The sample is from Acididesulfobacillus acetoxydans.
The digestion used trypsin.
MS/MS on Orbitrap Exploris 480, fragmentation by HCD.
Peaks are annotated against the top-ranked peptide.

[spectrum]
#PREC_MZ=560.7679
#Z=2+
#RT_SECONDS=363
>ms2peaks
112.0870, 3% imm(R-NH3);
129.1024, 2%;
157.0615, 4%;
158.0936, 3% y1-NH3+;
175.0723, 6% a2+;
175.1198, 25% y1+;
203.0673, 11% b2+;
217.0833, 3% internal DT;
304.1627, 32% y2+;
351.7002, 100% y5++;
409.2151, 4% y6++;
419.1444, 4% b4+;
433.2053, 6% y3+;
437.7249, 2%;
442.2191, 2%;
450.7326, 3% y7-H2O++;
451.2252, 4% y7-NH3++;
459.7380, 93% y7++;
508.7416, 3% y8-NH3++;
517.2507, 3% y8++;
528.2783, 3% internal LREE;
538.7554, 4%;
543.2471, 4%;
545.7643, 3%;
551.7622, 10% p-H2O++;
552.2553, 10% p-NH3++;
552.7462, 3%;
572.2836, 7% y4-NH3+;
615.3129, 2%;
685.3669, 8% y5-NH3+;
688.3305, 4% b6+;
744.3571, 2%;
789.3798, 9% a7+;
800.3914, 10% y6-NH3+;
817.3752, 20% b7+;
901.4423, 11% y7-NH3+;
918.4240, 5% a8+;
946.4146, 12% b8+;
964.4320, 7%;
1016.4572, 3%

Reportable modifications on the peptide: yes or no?
None.

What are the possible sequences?
SDTDLREER [confident]

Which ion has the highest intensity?
m/z 351.7002 corresponds to y5++, i.e. the last 5 residues (LREER), charge 2+.

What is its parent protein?
ADP-ribose pyrophosphatase (DEACI_2537, A0A8S0Y3I1), residues 4 to 12.

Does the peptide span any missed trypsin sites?
No cut occurred after R6, so the count is 1.

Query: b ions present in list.
b2, b4, b6, b7 and b8.